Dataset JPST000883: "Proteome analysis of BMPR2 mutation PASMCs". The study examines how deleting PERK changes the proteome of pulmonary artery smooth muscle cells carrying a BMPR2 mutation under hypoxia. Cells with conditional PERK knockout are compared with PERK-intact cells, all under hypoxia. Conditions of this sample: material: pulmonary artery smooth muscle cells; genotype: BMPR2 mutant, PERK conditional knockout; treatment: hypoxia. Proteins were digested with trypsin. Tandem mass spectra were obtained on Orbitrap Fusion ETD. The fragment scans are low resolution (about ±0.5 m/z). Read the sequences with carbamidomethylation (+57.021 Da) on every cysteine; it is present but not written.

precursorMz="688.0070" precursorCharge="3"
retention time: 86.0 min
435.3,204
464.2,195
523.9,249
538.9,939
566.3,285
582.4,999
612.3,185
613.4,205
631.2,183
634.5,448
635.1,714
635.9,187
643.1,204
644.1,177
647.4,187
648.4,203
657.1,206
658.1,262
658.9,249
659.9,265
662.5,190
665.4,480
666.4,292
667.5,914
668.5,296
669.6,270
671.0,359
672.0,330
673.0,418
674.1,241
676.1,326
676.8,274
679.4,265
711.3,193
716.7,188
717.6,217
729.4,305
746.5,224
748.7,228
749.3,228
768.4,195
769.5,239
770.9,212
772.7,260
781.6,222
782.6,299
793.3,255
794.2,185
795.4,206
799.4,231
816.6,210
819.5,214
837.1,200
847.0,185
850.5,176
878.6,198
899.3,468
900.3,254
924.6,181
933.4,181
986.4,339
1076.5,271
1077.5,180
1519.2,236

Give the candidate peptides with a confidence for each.
EGQDAEVGLSPWQVMLFR
Match confidence: high, 99%

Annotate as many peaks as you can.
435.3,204 y3
464.2,195 n/a
523.9,249 n/a
538.9,939 y8++
566.3,285 y4
582.4,999 y9++
612.3,185 b6-H2O
613.4,205 n/a
631.2,183 n/a
634.5,448 n/a
635.1,714 b12++
635.9,187 n/a
643.1,204 n/a
644.1,177 n/a
647.4,187 y5-H2O
648.4,203 y5-NH3
657.1,206 n/a
658.1,262 n/a
658.9,249 n/a
659.9,265 n/a
662.5,190 n/a
665.4,480 y5
666.4,292 n/a
667.5,914 y11++
668.5,296 n/a
669.6,270 n/a
671.0,359 n/a
672.0,330 n/a
673.0,418 n/a
674.1,241 n/a
676.1,326 n/a
676.8,274 n/a
679.4,265 n/a
711.3,193 b7-H2O
716.7,188 n/a
717.6,217 n/a
729.4,305 b7
746.5,224 n/a
748.7,228 b14++
749.3,228 n/a
768.4,195 b8-H2O
769.5,239 n/a
770.9,212 n/a
772.7,260 n/a
781.6,222 y13++
782.6,299 n/a
793.3,255 y6
794.2,185 n/a
795.4,206 n/a
799.4,231 n/a
816.6,210 n/a
819.5,214 n/a
837.1,200 n/a
847.0,185 n/a
850.5,176 n/a
878.6,198 n/a
899.3,468 b9
900.3,254 b9 isotope
924.6,181 n/a
933.4,181 n/a
986.4,339 b10
1076.5,271 y8
1077.5,180 y8 isotope
1519.2,236 n/a

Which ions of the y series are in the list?
y3, y4, y5, y6, y8, y9, y11 and y13.

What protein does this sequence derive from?
Prothrombin (F2, P00735, Bos taurus), residues 369 to 386.

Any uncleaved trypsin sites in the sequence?
No site was missed.

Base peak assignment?
The peak at m/z 582.4 is the ion y9++, which here means the last 9 residues (SPWQVMLFR), charge 2+.